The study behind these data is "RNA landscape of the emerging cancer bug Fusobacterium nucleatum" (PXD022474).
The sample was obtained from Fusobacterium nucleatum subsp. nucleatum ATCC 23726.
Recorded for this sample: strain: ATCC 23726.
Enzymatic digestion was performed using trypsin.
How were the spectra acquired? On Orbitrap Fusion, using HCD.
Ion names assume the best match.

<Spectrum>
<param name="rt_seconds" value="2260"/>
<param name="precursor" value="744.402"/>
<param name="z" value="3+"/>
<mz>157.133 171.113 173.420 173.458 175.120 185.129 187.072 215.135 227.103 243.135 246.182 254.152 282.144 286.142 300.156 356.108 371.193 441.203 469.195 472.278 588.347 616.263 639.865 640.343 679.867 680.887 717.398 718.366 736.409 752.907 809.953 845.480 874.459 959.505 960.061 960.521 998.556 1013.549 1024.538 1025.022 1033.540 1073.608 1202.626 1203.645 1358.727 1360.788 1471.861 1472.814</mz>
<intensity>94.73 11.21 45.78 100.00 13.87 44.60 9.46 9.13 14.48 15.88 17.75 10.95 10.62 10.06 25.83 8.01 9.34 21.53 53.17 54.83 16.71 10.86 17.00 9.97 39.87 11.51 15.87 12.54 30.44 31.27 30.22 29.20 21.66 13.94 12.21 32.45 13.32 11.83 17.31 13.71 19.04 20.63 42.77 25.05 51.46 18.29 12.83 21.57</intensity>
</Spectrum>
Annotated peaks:
175.120  y1 +R
588.347  y5
717.398  y6 +E
845.480  y7 +K
960.521  y8 +D
1073.608  y9 +L
1202.626  y10 +E
1358.727  y12 +GV
679.867  y12(2+)
736.409  y13(2+) +L
809.953  y14(2+) +F
874.459  y15(2+) +E
959.505  y17(2+) +GL
185.129  b2 +AL
371.193  b4 +EG
157.133  a2
171.113  internal-GL
187.072  internal-EG
243.135  internal-LE
282.144  internal-LEG-H2O
286.142  internal-GVE
300.156  internal-LEG
Candidates, best first: {"ALEGLEFLGVELDKEINSVR": "99%"}
Mods: none
Molecular formula: C99H163N25O33
Explained intensity: 50%
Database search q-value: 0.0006
Protein: Acetate kinase (ackA, Q8RED7)
Organism: Fusobacterium nucleatum
Measured neutral mass: 2230.184 Da